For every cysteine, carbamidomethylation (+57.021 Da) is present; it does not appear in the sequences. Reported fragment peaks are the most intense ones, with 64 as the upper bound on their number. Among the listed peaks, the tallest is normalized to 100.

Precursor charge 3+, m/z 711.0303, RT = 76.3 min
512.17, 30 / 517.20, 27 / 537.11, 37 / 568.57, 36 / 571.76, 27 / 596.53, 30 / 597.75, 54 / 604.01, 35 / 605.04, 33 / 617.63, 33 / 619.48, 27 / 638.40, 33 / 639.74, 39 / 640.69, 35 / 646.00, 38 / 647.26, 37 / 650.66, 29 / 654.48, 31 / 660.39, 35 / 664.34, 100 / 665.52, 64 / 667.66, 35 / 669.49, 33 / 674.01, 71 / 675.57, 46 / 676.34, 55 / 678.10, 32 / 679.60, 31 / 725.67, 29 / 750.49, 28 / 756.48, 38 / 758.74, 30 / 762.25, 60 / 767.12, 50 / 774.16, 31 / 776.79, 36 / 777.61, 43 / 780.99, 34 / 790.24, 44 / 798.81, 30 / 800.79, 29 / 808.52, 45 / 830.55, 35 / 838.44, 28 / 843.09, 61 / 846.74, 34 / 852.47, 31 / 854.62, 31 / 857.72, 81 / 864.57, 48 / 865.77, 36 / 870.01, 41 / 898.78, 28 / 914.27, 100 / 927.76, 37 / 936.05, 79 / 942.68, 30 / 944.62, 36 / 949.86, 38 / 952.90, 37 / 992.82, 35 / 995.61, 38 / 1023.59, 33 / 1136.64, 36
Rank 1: YNFDNLGQALMSLFVLASK (almost certain, 99%)
Modifications: none | Calculated mass: 2130.0820 Da | Mass error: -6.0 ppm | Share of listed intensity explained: 29% | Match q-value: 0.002 | Precursor neutral mass: 2130.069 Da
Peak labels: 512.17 [b9²⁺ or a4] | 517.20 [y5] | 654.48 [y12²⁺ or b5] | 664.34 [y6] | 678.10 [b12²⁺] | 725.67 [b13-H2O²⁺] | 750.49 [b6-NH3] | 777.61 [y7] | 798.81 [b14-H2O²⁺] | 857.72 [b15²⁺] | 864.57 [y8] | 914.27 [b16²⁺] | 927.76 [y17²⁺] | 949.86 [b17²⁺] | 995.61 [y9] | 1023.59 [b9] | 1136.64 [b10]

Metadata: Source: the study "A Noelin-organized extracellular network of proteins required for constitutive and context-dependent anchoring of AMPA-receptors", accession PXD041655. Organisms in this study: Mus musculus and Rattus norvegicus. Sample details: method: Orbitrap Elite, nanoLC-MS/MS, CID top-10, positive; genotype: wild type; treatment: affinity purification with anti-GluA1-4 antibody mix. Digestion was done with trypsin. Precursor fragmentation: CID. Fragments were measured at unit resolution, so match them within 0.5 m/z.